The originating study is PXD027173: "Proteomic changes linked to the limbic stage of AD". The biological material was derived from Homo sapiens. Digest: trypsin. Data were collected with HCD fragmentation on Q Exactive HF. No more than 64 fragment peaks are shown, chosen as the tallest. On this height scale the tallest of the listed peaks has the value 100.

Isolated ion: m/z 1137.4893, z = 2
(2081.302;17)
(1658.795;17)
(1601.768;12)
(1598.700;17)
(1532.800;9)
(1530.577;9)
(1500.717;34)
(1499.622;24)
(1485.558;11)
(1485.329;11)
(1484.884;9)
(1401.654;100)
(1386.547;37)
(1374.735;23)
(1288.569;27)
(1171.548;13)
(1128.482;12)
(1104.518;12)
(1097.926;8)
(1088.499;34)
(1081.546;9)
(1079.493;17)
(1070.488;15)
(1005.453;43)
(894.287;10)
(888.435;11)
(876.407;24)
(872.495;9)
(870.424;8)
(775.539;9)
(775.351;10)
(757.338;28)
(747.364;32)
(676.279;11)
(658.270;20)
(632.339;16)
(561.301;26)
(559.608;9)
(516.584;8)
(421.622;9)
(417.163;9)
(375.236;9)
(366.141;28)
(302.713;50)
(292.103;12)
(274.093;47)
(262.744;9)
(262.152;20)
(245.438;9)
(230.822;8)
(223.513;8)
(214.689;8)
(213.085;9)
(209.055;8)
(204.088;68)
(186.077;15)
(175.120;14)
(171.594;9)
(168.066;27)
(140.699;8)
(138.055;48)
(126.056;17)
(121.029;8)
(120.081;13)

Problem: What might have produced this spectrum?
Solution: VDDSTGTVIS(+79.97)DVEEDAGELSR [very strong, 99%]

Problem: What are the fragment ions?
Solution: 175.120 y1; 262.152 y2; 375.236 y3; 417.163 b4; 561.301 y5; 632.339 y6; 658.270 b7-H2O; 676.279 b7; 747.364 y7; 757.338 b8-H2O; 775.351 b8; 870.424 b9-H2O; 876.407 y8; 888.435 b9; 1005.453 y9; 1088.499 parent-H3PO4++; 1104.518 y10; 1128.482 parent-H2O++; 1171.548 b12-H3PO4; 1288.569 y12-H3PO4; 1386.547 y12; 1401.654 y13-H3PO4; 1499.622 y13; 1500.717 y14-H3PO4; 1598.700 y14; 1601.768 y15-H3PO4; 1658.795 y16-H3PO4

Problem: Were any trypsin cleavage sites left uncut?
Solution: No missed sites.